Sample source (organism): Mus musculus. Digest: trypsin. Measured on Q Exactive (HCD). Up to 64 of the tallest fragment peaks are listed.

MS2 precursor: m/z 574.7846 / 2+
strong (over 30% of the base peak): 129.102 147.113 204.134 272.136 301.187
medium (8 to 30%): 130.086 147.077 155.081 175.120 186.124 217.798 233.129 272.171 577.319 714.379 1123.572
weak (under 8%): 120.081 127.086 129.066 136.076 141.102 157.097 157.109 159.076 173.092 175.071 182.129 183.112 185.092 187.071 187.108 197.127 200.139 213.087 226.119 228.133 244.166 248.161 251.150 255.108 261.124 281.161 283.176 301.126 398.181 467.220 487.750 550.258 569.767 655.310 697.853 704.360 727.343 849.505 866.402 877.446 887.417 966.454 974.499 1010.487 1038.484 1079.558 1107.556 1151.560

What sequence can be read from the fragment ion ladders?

The uncharged mass of the precursor at m/z 574.7846 (2+) is 1147.555 Da.

y ladder, starting at 19.018 for water plus a proton, read from the C-terminus:
y1 147.113: +128.095 = K
y2 248.161: +101.048 = T
y? 577.319: +329.158 = residues left unassigned
y? 714.379: +137.060 = H
y? 877.446: +163.067 = Y
y? 974.499: +97.053 = P
From the last y ion up to MH+: 174.06 = a gap that could be A + C, or S + S

So far the sequence reads (174.06 Da)PYH(329.158 Da)TK, with masses in place of the unread parts.

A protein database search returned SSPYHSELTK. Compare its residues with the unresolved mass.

Gap 174.06 -> SS (174.064)
Gap 329.158 -> SEL (329.159)
Peptide mass: 1147.551 Da (calculated).

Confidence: 0.99
Peaks accounted for:
| m/z | ion |
|---|---|
| 129.102 | y1-H2O |
| 130.086 | y1-NH3 |
| 136.076 | immonium Y |
| 147.077 | a2 |
| 147.113 | y1 |
| 175.071 | b2 |
| 248.161 | y2 |
| 398.181 | PYH internal |
| 487.750 | y8^2+ |
| 577.319 | y5 |
| 714.379 | y6 |
| 727.343 | PYHSEL internal |
| 877.446 | y7 |
| 974.499 | y8 |